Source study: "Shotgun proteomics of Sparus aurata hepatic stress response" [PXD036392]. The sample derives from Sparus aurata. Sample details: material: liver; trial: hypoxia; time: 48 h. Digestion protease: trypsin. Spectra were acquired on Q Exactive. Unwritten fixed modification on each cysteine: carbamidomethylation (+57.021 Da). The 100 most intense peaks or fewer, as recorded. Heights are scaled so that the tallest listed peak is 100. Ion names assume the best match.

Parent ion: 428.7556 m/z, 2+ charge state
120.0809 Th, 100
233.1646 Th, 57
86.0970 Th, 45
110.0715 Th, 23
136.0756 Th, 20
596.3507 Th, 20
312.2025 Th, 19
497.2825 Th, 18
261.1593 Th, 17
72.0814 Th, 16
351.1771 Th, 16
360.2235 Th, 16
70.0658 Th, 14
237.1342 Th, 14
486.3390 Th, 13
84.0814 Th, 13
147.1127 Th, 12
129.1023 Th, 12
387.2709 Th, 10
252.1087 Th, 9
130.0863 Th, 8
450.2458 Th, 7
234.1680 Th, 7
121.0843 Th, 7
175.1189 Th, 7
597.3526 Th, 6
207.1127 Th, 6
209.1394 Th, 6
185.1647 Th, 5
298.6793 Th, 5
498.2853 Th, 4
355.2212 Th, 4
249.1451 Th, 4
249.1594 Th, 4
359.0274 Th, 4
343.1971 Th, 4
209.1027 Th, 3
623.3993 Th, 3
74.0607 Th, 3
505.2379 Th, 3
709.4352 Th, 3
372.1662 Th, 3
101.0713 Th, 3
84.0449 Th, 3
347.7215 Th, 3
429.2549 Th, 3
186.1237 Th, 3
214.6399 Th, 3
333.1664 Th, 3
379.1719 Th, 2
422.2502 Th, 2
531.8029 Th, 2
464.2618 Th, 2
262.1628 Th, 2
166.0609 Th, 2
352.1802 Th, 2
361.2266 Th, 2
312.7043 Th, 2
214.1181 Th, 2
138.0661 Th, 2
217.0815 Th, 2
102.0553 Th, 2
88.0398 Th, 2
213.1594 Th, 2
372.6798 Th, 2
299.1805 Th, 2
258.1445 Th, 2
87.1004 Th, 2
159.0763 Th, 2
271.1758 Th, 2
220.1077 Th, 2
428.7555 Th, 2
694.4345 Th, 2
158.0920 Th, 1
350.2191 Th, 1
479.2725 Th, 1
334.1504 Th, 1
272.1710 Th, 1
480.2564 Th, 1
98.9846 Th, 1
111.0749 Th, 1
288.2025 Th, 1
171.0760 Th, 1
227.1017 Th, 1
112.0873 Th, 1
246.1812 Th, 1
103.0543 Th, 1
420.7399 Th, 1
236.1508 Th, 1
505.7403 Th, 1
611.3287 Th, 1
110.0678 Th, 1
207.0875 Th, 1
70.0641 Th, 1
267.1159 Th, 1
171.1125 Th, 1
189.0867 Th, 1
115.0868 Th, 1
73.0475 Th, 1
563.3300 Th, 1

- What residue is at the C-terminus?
  Lysine [K].

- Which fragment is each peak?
  y1 +K: 147.11
y2 +V: 246.18
y5 +VHN: 596.35
y5^2: 298.68
y6 +L: 709.44
y6^2: 355.22
b2 +FL: 261.16
b3 +V: 360.22
b4 +H: 497.28
b4^2: 249.15
b5 +N: 611.33
y1-H2O: 129.10
y1-NH3: 130.09
y3-NH3: 343.20
y4-NH3: 480.26
b4-H2O: 479.27
a2: 233.16
parent^2: 428.76
LV-CO internal: 185.16
NV-CO internal: 186.12
VH-CO internal: 209.14
LV internal: 213.16
NV internal: 214.12
VH internal: 237.13
HN internal: 252.11
LVH internal: 350.22
VHN internal: 351.18
VHNV internal: 450.25
LVHN internal: 464.26
immonium V: 72.08
immonium K-NH3: 84.08
immonium L/I: 86.10
immonium H: 110.07
immonium F: 120.08
immonium L/I isotope: 87.10
immonium H isotope: 111.07
immonium F isotope: 121.08
a2 isotope: 234.17
b2 isotope: 262.16
y5^2 isotope: 299.18
VHN internal isotope: 352.18
b3 isotope: 361.23
b4 isotope: 498.29
y5 isotope: 597.35

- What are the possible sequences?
    FLVHNVK (0.99)

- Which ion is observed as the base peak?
  The m/z 120.0809 peak is immonium F, meaning the immonium ion of phenylalanine.